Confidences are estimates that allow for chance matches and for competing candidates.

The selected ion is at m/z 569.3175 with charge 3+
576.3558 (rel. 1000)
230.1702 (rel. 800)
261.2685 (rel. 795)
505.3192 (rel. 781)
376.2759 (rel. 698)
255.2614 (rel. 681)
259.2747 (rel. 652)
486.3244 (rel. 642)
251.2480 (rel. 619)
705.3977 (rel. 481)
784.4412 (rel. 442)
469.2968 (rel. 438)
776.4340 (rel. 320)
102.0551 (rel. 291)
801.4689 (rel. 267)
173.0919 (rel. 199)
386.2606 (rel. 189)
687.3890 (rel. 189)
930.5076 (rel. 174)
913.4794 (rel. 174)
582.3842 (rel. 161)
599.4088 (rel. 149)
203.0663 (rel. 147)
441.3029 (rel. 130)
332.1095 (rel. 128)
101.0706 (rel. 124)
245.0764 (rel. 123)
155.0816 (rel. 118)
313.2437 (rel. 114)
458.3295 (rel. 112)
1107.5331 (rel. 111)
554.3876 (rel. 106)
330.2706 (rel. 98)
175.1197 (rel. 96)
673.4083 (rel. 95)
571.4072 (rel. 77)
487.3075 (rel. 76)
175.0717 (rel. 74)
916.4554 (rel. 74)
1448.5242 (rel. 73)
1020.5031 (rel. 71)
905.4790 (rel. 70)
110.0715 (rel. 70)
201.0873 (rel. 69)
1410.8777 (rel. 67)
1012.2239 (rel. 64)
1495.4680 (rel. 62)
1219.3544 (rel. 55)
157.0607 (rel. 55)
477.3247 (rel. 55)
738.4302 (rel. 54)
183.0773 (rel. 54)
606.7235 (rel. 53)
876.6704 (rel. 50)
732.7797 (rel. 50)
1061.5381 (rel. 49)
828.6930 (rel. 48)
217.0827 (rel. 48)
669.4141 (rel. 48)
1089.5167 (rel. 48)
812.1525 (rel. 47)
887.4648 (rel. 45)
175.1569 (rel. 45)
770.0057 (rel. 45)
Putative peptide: QK[+229.1629]ISDEAEAEK[+229.1629] (99%)
Modified residues: a TMT 6/10/11-plex tag on K2 and a TMT 6/10/11-plex tag on K11
Elemental formula: C67[13C]8H126N16[15N]2O26
Matched intensity: 65%
Bonds covered: 9 of 10
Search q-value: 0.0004
Precursor neutral mass: 1704.931 Da
Peak annotations: 376.2759 [y1]; 505.3192 [y2]; 576.3558 [y3]; 705.3977 [y4]; 776.4340 [y5]; 905.4790 [y6]; 1020.5031 [y7]; 1107.5331 [y8]; 486.3244 [b2]; 599.4088 [b3]; 801.4689 [b5]; 930.5076 [b6]; 487.3075 [y2-H2O]; 687.3890 [y4-H2O]; 887.4648 [y6-H2O]; 1089.5167 [y8-H2O]; 469.2968 [b2-NH3]; 582.3842 [b3-NH3]; 669.4141 [b4-NH3]; 784.4412 [b5-NH3]; 913.4794 [b6-NH3]; 101.0706 [a1]; 458.3295 [a2]; 571.4072 [a3]; 173.0919 [EA-CO internal]; 175.0717 [SD-CO internal]; 183.0773 [EA-H2O internal]; 201.0873 [EA internal]; 203.0663 [SD internal]; 217.0827 [DE-CO internal]; 245.0764 [DE internal]; 332.1095 [SDE internal]; 673.4083 [K[+229.1629]ISD internal]; 102.0551 [E immonium]; 230.1702 [cleaved tag]

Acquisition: The analysed material came from Mytilus galloprovincialis. The sample: run type: fraction series; material: gills; mixed conditions: control, solvent control (acetone) and TDCPP 10 µg/L at 7 and 28 days; extract: high pH reversed-phase peptide fraction; fraction: fraction 1. Cleavage enzyme: trypsin. MS instrument: LTQ Orbitrap Elite.